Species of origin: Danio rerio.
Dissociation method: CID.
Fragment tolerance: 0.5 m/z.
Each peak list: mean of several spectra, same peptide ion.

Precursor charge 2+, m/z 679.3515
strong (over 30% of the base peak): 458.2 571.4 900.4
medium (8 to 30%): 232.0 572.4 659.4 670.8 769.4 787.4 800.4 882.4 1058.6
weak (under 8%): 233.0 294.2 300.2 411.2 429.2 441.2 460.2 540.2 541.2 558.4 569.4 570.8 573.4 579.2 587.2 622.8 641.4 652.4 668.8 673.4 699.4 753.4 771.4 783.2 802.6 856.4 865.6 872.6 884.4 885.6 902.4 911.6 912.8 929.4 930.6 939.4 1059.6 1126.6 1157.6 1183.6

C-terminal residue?
R (arginine).

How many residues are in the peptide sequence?
It contains 12 residues.

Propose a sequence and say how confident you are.
  SLVEETQLPEGR (99%)

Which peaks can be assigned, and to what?
232.0 (y(2)), 300.2 (b(3)), 411.2 (b(4)-H2O), 429.2 (b(4)), 441.2 (y(4)-NH3), 458.2 (y(4)), 540.2 (b(5)-H2O), 558.4 (b(5)), 571.4 (y(5)), 572.4 (y(5) 13C), 641.4 (b(6)-H2O), 659.4 (b(6)), 699.4 (y(6)), 769.4 (b(7)-H2O), 787.4 (b(7)), 800.4 (y(7)), 882.4 (b(8)-H2O), 900.4 (b(8)), 911.6 (y(8)-H2O), 929.4 (y(8)), 930.6 (y(8) 13C), 1058.6 (y(9)), 1059.6 (y(9) 13C), 1126.6 (b(10)), 1157.6 (y(10)), 1183.6 (b(11))